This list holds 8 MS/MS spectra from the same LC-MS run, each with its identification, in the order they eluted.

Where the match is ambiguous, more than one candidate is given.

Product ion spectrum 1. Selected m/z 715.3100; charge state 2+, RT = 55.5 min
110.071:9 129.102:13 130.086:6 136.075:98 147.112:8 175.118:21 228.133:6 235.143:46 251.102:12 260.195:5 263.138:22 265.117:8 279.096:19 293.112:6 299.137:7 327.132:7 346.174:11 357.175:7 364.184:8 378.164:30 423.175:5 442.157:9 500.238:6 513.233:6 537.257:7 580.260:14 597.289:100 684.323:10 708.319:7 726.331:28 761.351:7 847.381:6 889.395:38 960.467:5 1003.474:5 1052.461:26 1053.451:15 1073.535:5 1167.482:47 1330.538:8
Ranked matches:
  VYDYYEPGMHR	probable, 90%
Monoisotopic mass: 1428.6132 Da; Mass error: -5.4 ppm; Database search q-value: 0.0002
Peak assignments: y1 = 175.118, y4 = 500.238, y5 = 597.289, y6 = 726.331, y7 = 889.395, y8 = 1052.461, y9 = 1167.482, y10 = 1330.538, b2 = 263.138, b3 = 378.164, y5-17 = 580.260, y6-18 = 708.319, a2 = 235.143, YD-28 internal = 251.102, YE-28 internal = 265.117, YD internal = 279.096, YE internal = 293.112, YY-28 internal = 299.137, YY internal = 327.132, YDY internal = 442.157, imm H = 110.071, imm Y = 136.075

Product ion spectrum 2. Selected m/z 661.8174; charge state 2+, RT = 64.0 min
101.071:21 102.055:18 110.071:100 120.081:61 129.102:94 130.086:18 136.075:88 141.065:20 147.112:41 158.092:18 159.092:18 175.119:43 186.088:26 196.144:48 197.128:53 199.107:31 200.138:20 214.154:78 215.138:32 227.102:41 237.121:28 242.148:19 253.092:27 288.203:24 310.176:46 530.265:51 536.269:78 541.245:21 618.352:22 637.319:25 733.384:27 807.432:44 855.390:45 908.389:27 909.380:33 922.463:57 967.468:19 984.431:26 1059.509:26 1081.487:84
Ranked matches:
  QLPESMTPEYK	confident, 99%
Monoisotopic mass: 1321.6224 Da; Mass error: -1.6 ppm; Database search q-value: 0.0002
Peak assignments: y1 = 147.112, y2 = 310.176, y4 = 536.269, y5 = 637.319, y7 = 855.390, y8 = 984.431, y9 = 1081.487, y9^2 = 541.245, b2 = 242.148, y1-18 = 129.102, y1-17 = 130.086, a1 = 101.071, a2 = 214.154, imm E = 102.055, imm Y = 136.075

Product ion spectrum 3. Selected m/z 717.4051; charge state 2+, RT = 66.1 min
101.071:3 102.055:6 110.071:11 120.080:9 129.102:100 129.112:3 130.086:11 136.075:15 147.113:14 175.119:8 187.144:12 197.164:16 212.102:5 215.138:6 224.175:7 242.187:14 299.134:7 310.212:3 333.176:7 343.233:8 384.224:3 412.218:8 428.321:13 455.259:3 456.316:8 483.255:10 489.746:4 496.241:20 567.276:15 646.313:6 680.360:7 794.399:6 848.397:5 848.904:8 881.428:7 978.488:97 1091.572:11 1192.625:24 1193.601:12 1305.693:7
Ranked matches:
  KLTIPSNLAYGEK	confident, 99%
Monoisotopic mass: 1432.7926 Da; Mass error: +2.1 ppm; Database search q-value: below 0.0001
Peak assignments: y1 = 147.113, y3 = 333.176, y4 = 496.241, y5 = 567.276, y6 = 680.360, y7 = 794.399, y8 = 881.428, y9 = 978.488, y9^2 = 489.746, y10 = 1091.572, y11 = 1192.625, y12 = 1305.693, b2 = 242.187, b3 = 343.233, b4 = 456.316, y1-18 = 129.102, y1-17 = 130.086, b2-18 = 224.175, a4 = 428.321, LT-28 internal = 187.144, LT internal = 215.138, PSN internal = 299.134, IPSN internal = 412.218, PSNLA internal = 483.255, imm E = 102.055, imm Y = 136.075

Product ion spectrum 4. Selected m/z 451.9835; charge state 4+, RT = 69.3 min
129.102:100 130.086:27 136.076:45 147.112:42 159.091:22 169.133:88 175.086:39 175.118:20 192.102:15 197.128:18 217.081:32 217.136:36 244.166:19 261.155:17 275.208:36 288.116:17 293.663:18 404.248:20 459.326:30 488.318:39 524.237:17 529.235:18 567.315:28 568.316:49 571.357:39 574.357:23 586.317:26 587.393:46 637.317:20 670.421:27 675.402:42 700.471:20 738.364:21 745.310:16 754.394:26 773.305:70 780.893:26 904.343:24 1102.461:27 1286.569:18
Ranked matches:
  LMDENREEITDALKK	probable, 90%
Monoisotopic mass: 1803.9037 Da; Mass error: +0.7 ppm; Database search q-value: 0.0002
Peak assignments: y1 = 147.112, y2 = 275.208, y4 = 459.326, y5 = 574.357, y6 = 675.402, y13^2 = 780.893, y1-18 = 129.102, y1-17 = 130.086, a2 = 217.136, TDA internal = 288.116, ENRE internal = 529.235

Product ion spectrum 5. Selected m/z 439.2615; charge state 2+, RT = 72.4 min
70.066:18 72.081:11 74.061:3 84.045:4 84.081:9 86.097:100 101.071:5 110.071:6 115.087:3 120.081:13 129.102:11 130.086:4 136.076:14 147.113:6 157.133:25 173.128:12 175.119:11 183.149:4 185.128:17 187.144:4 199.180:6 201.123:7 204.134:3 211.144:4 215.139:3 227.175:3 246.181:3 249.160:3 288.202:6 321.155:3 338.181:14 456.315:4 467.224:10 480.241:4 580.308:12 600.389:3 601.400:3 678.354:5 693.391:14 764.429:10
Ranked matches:
  LALIEYR	confident, 99%
Monoisotopic mass: 876.5069 Da; Mass error: +1.8 ppm; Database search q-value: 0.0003
Peak assignments: y1 = 175.119, y2 = 338.181, y3 = 467.224, y4 = 580.308, y5 = 693.391, y6 = 764.429, b2 = 185.128, y2-17 = 321.155, a2 = 157.133, LI-28 internal = 199.180, LI internal = 227.175, imm E-18 = 84.045, imm L/I = 86.097, imm Y = 136.076

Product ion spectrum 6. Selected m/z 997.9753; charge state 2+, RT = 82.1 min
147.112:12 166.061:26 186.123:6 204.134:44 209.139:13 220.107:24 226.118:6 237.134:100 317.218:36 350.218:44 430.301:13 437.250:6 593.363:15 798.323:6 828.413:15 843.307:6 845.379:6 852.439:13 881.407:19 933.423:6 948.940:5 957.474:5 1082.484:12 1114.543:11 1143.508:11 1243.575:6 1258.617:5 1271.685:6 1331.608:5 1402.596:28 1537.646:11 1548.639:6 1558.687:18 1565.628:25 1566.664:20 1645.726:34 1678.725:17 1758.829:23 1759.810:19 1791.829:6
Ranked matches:
  VHLSSNNEDFGSDYIIGK	confident, 99%
Monoisotopic mass: 1993.9381 Da; Mass error: -1.0 ppm; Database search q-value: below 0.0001
Peak assignments: y1 = 147.112, y2 = 204.134, y3 = 317.218, y4 = 430.301, y5 = 593.363, y8 = 852.439, y10 = 1114.543, y11 = 1243.575, y14 = 1558.687, y15 = 1645.726, y16 = 1758.829, b2 = 237.134, b3 = 350.218, b4 = 437.250, b8 = 881.407, b10 = 1143.508, b13 = 1402.596, b14 = 1565.628, b15 = 1678.725, b16 = 1791.829, y2-18 = 186.123, b14-17 = 1548.639, a2 = 209.139, a14 = 1537.646

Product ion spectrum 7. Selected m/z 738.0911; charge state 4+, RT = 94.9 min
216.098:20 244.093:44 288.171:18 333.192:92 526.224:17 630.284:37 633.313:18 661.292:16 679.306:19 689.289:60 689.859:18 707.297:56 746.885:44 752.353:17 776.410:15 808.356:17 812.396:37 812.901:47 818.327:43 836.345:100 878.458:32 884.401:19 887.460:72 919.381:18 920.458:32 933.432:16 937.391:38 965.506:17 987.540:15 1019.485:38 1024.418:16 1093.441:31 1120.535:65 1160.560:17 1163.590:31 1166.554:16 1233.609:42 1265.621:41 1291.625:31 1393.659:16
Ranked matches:
  EEREYETSSNTMNIVSDRDNFVWK	probable, 90%
Monoisotopic mass: 2948.3247 Da; Mass error: +3.6 ppm; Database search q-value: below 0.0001
Peak assignments: y2 = 333.192, y9 = 1166.554, y10 = 1265.621, y10^2 = 633.313, y11^2 = 689.859, y12^2 = 746.885, y13^2 = 812.396, b5 = 707.297, b6 = 836.345, b7 = 937.391, b8 = 1024.418, b4-18 = 526.224, b5-18 = 689.289, b6-18 = 818.327, b7-18 = 919.381, b9-18 = 1093.441, a5 = 679.306, NT internal = 216.098, y13^2 iso1 = 812.901

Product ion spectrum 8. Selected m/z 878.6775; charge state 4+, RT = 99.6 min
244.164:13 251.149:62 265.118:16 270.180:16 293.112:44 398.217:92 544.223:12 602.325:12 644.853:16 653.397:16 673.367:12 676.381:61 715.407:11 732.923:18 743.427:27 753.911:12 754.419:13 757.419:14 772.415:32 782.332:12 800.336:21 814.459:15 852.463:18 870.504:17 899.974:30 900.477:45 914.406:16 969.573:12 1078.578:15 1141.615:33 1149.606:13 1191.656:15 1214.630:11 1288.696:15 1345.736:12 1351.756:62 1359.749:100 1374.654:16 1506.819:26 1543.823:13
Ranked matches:
  EQGEEQVPSTEELQEPGTPTGPPLEHIQEIGR	probable, 90%
Monoisotopic mass: 3510.6751 Da; Mass error: +1.7 ppm; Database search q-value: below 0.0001
Peak assignments: y5 = 602.325, y6 = 715.407, y7 = 852.463, y10 = 1191.656, y11 = 1288.696, y11^2 = 644.853, y12 = 1345.736, y12^2 = 673.367, y14 = 1543.823, y14^2 = 772.415, y17^2 = 899.974, y21^2 = 1149.606, b7 = 800.336, b7-18 = 782.332, PSTEE internal = 544.223, y17^2 iso1 = 900.477

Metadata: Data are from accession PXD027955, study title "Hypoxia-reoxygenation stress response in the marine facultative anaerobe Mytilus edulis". The sample material stems from Mytilus edulis. Conditions of this sample: material: digestive gland mitochondria; extract: phosphoprotein enrichment; treatment: hypoxia-reoxygenation (10 min anoxia, 15 min reoxygenation). The peptides come from proteins digested with trypsin. The instrument used was Q Exactive.